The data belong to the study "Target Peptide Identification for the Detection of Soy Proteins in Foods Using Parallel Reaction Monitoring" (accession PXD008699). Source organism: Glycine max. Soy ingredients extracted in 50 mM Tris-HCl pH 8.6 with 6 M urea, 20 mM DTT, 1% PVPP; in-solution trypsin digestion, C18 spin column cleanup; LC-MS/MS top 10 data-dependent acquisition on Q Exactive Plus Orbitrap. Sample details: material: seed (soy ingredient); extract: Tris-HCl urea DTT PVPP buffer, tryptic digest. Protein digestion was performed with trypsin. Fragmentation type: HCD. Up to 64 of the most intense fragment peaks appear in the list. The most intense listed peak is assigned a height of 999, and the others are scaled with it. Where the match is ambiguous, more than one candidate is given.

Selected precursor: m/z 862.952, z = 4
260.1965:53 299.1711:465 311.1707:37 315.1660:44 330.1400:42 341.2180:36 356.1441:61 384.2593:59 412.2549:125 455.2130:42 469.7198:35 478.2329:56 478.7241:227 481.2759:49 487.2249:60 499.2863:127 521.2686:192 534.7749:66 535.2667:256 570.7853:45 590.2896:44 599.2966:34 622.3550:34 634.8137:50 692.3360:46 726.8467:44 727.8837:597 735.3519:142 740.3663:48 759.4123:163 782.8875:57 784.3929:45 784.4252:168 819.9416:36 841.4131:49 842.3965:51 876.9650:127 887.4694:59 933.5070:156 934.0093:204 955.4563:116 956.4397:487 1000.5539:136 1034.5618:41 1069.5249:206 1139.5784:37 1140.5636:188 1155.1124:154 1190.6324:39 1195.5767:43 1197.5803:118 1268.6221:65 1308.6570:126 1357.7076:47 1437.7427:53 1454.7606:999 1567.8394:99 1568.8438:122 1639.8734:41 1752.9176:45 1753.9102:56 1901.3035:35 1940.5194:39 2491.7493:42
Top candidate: TNDRPSIGN[+0.9840]LAGANSLLNALPEEVIQHTFNLK selected as M+1
Confidence: good, 85%
Chemical formula: C150H243N43O50
Calculated monoisotopic mass: 3446.7794 Da
Share of listed intensity explained: 80%
Protein: Glycinin G2 (GY2, P04405)
Residues: 426-457
Organism: Glycine max
Interpreted peaks:
260.1965  y(2)
622.3550  y(5)
759.4123  y(6)
887.4694  y(7)
1000.5539  y(8)
1357.7076  y(11)
1454.7606  y(12)
727.8837  y(12)++
1567.8394  y(13)
784.4252  y(13)++
819.9416  y(14)++
1752.9176  y(15)
876.9650  y(15)++
933.5070  y(16)++
487.2249  b(4)
784.3929  b(7)
841.4131  b(8)
956.4397  b(9)
478.7241  b(9)++
1069.5249  b(10)
535.2667  b(10)++
1140.5636  b(11)
570.7853  b(11)++
1197.5803  b(12)
599.2966  b(12)++
1268.6221  b(13)
634.8137  b(13)++
735.3519  b(15)++
1437.7427  y(12)-NH3
469.7198  b(9)-H2O++
590.2896  b(12)-H2O++
782.8875  b(16)-H2O++
299.1711  int LNA
315.1660  int NSL
330.1400  int GANS
341.2180  int LLN
356.1441  int PEE
412.2549  int LLNA
455.2130  int PEEV
934.0093  y(16)++ isotope
1568.8438  y(13) isotope
1753.9102  y(15) isotope